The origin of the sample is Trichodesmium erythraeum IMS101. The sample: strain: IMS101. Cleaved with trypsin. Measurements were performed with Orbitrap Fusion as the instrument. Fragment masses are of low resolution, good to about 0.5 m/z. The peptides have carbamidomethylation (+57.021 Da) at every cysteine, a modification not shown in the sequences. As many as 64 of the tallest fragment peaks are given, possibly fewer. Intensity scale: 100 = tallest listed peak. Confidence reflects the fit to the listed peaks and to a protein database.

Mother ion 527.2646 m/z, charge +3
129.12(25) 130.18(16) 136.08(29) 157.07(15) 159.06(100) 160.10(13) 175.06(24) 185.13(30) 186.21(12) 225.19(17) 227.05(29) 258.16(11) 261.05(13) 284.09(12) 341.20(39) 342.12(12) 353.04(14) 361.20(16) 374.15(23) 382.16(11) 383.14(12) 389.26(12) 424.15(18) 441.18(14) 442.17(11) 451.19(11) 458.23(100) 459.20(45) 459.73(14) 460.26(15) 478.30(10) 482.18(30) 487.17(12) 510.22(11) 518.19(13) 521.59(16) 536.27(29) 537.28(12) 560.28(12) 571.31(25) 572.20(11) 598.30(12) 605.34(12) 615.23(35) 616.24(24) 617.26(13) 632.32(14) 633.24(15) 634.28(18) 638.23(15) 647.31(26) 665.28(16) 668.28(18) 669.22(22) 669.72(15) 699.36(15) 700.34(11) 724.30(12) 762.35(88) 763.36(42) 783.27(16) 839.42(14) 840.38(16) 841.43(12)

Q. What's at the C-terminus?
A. Lysine [K].

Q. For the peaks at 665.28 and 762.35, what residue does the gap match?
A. Spacing 97.07 -> proline (P), residue mass 97.05.

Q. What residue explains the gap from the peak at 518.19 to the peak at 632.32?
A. A difference of 114.13 is observed; it matches asparagine (N), residue mass 114.04.

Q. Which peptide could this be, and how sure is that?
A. KYPENWPEFLEK (near certain)

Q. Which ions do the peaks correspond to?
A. {"imm. W": 159.06, "b7 2+": 458.23, "y6": 762.35, "y6 iso1": 763.36, "b5-NH3": 615.23, "y4": 536.27, "imm. Y": 136.08, "y5-H2O": 647.31, "y1-H2O": 129.12, "precursor-H2O 3+": 521.59, "a3": 361.20, "y5": 665.28, "b5": 632.32, "b4": 518.19, "y3 or b3": 389.26, "y4 iso1": 537.28, "y2-H2O": 258.16}

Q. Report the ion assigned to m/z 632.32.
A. At m/z 632.32: b5, corresponding to the first 5 residues (KYPEN), charge 1+.

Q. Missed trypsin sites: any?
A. Number missed: 1, directly after K1.

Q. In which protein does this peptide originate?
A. Trypsin-co-occurring domain-containing protein (Tery_4364, Q10WL8), residues 94 to 105.

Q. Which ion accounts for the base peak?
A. Peak m/z 159.06 -> imm. W: the immonium ion of tryptophan.